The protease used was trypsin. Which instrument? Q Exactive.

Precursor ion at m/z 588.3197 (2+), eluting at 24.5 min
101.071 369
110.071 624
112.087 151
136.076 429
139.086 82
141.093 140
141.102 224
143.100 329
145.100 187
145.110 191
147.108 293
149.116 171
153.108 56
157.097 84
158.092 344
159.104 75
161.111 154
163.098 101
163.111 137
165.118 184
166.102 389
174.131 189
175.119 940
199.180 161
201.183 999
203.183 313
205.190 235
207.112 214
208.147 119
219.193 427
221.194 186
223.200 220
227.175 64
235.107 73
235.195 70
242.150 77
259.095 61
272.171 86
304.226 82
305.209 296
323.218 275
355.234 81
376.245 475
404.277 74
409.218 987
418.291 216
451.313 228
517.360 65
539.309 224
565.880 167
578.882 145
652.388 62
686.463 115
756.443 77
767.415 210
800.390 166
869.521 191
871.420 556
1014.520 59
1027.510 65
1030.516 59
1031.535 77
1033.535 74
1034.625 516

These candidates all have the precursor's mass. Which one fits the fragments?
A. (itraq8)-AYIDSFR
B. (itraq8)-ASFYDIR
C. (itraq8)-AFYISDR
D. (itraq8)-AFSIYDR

(itraq8)-AYIDSFR (A). Count of matched b and y ions: 7 for A, 3 for B, 3 for C and 3 for D.

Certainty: high
Peak labels:
ion	m/z
immonium R-NH3	112.09
immonium Y	136.08
y1-NH3	158.09
y1	175.12
whole tag	305.21
b1	376.25
y3	409.22
b2	539.31
b3	652.39
b4	767.42
y6	800.39